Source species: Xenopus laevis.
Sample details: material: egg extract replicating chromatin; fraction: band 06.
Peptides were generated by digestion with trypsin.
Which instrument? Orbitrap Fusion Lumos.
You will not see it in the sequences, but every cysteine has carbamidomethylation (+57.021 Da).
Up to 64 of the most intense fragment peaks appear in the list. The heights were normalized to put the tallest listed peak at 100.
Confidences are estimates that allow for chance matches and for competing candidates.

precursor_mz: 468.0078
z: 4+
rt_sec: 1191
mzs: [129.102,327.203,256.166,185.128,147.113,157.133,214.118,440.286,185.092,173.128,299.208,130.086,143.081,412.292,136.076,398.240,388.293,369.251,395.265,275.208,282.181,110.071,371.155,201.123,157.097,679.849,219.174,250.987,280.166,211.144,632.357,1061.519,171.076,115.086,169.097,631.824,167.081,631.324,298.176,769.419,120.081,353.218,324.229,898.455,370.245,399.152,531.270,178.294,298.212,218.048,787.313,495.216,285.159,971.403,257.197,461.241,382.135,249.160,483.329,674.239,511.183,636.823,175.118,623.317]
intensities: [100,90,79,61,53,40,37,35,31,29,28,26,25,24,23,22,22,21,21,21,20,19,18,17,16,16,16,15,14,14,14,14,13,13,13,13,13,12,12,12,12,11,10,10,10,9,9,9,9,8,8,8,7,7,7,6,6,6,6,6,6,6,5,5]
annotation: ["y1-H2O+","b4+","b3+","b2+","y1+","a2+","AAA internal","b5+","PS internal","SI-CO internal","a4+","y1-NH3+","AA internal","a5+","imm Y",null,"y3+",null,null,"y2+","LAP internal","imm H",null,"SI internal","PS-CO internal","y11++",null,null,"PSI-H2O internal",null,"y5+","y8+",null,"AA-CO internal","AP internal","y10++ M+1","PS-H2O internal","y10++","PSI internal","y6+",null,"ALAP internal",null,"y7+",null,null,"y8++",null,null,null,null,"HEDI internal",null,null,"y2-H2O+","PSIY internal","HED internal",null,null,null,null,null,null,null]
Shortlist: {"LAAALAPSIYEHEDIKK": "high"}
Molecular formula: C85H137N21O26; Precursor mass error: -1.2 ppm; Cleavages seen: 13 of 16; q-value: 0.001